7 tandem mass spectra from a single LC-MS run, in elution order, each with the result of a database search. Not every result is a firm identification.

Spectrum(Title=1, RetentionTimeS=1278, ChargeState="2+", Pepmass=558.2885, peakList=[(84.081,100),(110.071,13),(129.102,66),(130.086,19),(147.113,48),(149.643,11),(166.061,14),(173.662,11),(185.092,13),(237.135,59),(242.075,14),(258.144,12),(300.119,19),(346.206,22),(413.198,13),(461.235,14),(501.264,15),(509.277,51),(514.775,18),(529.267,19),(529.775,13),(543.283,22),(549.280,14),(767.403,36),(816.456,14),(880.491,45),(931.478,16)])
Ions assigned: 147.11: y1 +K | 816.46: y6 | 931.48: y7 +D | 514.78: y8++ +P | 185.09: b2 +SP | 300.12: b3 +D | 413.20: b4 +I | 129.10: y1-H2O | 130.09: y1-NH3 | 549.28: p-H2O++ | 84.08: immonium K-NH3
Best candidate: SPDIEQGK[+114.0429]K (very likely, 90%)
Source protein: Lebercilin (Lca5, Q80ST9)
Taxon: Mus musculus

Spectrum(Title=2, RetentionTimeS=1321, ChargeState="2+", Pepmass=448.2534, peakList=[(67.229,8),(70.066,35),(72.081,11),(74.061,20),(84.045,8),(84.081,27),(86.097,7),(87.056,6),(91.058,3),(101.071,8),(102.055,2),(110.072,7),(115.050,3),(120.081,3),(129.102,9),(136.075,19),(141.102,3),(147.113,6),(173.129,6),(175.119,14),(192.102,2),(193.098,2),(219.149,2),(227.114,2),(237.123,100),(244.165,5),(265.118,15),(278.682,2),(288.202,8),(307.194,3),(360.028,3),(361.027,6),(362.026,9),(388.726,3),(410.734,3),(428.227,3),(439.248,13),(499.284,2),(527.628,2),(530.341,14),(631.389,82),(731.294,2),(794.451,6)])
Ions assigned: 147.11: y1 +K | 530.34: y4 +IRN | 631.39: y5 +T | 794.45: y6 +Y | 265.12: b2 +TY | 129.10: y1-H2O | 307.19: y5-H2O++ | 388.73: y6-H2O++ | 74.06: a1 | 237.12: a2 | 439.25: p-H2O++ | 84.08: immonium K-NH3 | 86.10: immonium L/I | 87.06: immonium N | 136.08: immonium Y
Best candidate: TYTIRNK (toss-up, 60%); another sequence or form (toss-up, 40%)

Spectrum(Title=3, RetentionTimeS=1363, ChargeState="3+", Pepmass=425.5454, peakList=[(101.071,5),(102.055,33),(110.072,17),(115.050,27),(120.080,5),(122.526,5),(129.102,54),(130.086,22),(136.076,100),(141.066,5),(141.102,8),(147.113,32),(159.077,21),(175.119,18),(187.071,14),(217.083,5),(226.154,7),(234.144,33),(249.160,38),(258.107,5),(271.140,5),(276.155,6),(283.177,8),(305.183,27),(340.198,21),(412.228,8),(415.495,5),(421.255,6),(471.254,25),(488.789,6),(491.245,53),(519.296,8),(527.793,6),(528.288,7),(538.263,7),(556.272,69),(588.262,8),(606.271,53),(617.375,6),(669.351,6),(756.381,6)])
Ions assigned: nothing assigned
Best candidate: none found

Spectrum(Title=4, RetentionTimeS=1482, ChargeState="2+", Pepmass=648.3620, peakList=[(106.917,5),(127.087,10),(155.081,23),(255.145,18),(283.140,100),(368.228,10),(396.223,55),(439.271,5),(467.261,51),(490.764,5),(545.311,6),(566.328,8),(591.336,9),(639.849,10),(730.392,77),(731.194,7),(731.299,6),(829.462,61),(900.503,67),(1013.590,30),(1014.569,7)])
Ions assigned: 900.50: y8 | 1013.59: y9 +L | 283.14: b3 +ANP | 396.22: b4 +L | 255.15: a3 | 368.23: a4 | 639.85: p-NH3++ | 127.09: internal PG-CO | 155.08: internal PG
Best candidate: ANPLPGSLQRSR (long shot, 35%); another sequence or form (likely, 65%)

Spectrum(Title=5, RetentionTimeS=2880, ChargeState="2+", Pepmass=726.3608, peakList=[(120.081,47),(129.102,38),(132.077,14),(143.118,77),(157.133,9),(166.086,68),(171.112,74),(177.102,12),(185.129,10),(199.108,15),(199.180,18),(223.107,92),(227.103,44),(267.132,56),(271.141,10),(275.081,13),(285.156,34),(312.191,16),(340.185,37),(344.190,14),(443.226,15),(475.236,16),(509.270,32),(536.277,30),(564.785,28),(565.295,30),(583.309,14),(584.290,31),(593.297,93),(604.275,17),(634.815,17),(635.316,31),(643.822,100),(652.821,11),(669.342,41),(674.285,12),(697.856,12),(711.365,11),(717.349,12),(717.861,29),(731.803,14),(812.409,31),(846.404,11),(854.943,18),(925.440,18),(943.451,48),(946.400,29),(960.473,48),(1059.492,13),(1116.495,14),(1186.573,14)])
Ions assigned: nothing assigned
Best candidate: no peptide assigned

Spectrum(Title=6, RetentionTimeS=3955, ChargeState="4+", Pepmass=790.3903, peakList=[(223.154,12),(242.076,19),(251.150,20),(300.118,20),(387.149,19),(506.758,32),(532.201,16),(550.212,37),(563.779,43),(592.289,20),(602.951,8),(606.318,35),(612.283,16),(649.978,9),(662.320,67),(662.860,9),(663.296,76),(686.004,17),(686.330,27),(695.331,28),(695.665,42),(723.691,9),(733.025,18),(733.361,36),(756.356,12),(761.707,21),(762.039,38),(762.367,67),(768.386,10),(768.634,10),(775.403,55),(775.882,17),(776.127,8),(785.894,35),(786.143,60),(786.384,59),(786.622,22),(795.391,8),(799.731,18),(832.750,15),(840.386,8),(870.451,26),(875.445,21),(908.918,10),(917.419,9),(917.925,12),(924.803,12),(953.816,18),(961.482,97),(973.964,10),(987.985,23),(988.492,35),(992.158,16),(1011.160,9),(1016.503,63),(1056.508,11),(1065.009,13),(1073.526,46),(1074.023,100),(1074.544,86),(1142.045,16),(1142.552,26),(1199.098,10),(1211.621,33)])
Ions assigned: nothing assigned
Best candidate: no peptide assigned

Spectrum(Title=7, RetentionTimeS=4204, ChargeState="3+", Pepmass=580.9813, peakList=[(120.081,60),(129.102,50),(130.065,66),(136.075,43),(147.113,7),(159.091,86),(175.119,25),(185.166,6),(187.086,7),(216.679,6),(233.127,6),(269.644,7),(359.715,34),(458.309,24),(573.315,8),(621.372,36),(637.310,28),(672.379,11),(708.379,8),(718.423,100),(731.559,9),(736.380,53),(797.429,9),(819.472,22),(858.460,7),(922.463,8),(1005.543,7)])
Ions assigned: nothing assigned
Best candidate: unidentified

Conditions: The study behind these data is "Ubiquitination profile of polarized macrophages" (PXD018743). Sample from Mus musculus. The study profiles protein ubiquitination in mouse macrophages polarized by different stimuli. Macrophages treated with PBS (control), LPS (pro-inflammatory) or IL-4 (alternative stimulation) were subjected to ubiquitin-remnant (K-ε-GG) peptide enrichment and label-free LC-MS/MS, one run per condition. The sample: material: macrophages; treatment: lipopolysaccharide; extract: K-ε-GG ubiquitin remnant peptide enrichment. Proteins were cut into peptides with trypsin. Acquired on Q Exactive with HCD.